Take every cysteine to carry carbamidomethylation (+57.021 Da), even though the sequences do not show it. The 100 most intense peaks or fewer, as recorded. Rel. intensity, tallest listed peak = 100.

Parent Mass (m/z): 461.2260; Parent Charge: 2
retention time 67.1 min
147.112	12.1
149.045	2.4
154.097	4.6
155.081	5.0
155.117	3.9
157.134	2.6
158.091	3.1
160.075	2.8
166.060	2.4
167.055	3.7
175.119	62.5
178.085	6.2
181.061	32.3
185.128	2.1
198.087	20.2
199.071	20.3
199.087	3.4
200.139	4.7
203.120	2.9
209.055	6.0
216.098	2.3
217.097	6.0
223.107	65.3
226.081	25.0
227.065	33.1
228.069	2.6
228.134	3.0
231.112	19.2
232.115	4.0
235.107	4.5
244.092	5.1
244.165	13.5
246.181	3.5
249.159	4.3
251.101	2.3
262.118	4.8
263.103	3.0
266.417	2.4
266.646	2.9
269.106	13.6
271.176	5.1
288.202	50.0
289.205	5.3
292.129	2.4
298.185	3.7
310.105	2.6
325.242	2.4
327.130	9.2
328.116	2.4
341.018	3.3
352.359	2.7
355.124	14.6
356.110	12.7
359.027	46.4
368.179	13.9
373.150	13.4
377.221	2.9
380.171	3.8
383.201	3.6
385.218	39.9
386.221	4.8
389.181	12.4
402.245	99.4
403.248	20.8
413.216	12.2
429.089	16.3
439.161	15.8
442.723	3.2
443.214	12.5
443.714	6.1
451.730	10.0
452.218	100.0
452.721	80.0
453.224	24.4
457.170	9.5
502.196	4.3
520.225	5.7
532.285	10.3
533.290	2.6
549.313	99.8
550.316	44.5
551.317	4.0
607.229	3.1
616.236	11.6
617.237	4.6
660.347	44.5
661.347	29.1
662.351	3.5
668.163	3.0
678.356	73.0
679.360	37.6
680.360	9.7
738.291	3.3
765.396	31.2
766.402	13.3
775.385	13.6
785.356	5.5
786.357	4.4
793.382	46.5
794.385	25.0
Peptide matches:
- QDEFNLR	moderate
- QDEFNIR	very low
I/L variants: identical fragment masses.
Measured neutral mass: 920.437 Da
Ion assignments, assuming the first:
m/z 158.091: y1-NH3
m/z 175.119: y1
m/z 200.139: internal-NL-CO
m/z 216.098: a2
m/z 226.081: b2-H2O
m/z 227.065: b2-NH3
m/z 228.069: b2-NH3 13C
m/z 228.134: internal-NL
m/z 244.092: b2
m/z 262.118: internal-FN
m/z 266.646: y4-NH3++
m/z 271.176: y2-NH3
m/z 288.202: y2
m/z 289.205: y2 13C
m/z 355.124: b3-H2O
m/z 356.110: b3-NH3
m/z 385.218: y3-NH3
m/z 386.221: y3-NH3 13C
m/z 402.245: y3
m/z 403.248: y3 13C
m/z 452.218: prec-H2O++
m/z 452.721: prec-H2O++ 13C
m/z 453.224: prec-H2O++ 13C2
m/z 502.196: b4-H2O
m/z 532.285: y4-NH3
m/z 533.290: y4-NH3 13C
m/z 549.313: y4
m/z 550.316: y4 13C
m/z 551.317: y4 13C2
m/z 616.236: b5-H2O
m/z 617.237: b5-H2O 13C
m/z 660.347: y5-H2O
m/z 661.347: y5-H2O 13C
m/z 662.351: y5-H2O 13C2
m/z 678.356: y5
m/z 679.360: y5 13C
m/z 680.360: y5 13C2
m/z 793.382: y6
m/z 794.385: y6 13C

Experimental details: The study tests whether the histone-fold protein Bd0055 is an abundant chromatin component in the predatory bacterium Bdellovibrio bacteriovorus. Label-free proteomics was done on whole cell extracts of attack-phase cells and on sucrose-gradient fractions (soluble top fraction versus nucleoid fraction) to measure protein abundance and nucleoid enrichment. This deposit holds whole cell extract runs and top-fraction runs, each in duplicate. Experimental condition: organism: Bdellovibrio bacteriovorus; material: cells; extract: whole cell extract; method: Q Exactive, HCD, 120 min gradient. Cleaved with trypsin. The peptide ions were fragmented by HCD.